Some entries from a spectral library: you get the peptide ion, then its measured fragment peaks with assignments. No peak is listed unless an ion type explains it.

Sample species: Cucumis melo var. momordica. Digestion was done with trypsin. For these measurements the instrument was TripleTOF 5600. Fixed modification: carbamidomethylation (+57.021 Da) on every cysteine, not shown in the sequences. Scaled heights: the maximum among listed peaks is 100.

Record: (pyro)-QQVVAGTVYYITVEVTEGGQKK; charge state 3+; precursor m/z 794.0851
129.102 ... 19 (y1-H2O)
240.099 ... 32 (b2)
244.095 ... 16 (int. EGG)
311.174 ... 13 (a3)
339.164 ... 59 (b3)
410.239 ... 13 (a4)
438.237 ... 46 (b4)
509.274 ... 10 (b5)
646.360 ... 13 (y6)
747.385 ... 16 (y7)
846.461 ... 14 (y8)
975.512 ... 35 (y9)
1175.627 ... 100 (y11)
1187.586 ... 6 (b11-H2O)
1288.687 ... 22 (y12)
1451.765 ... 13 (y13)
Probability correct: 99%

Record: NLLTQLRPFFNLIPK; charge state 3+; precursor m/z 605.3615
129.102 ... 6 (y1-H2O)
130.086 ... 2 (y1-NH3)
147.111 ... 3 (y1)
200.139 ... 100 (a2)
226.154 ... 5 (y2-H2O)
228.136 ... 21 (b2)
244.167 ... 72 (y2)
324.195 ... 2 (b3-NH3)
341.218 ... 11 (b3)
357.246 ... 6 (y3)
570.329 ... 2 (b5)
619.327 ... 4 (int. PFFNL)
622.879 ... 4 (y10++)
686.910 ... 2 (y11++)
784.961 ... 2 (y13-H2O++)
975.564 ... 4 (y8)
1202.711 ... 11 (a10)
1230.700 ... 50 (b10)
1473.856 ... 20 (y12)
1586.935 ... 69 (y13)
Probability correct: 99%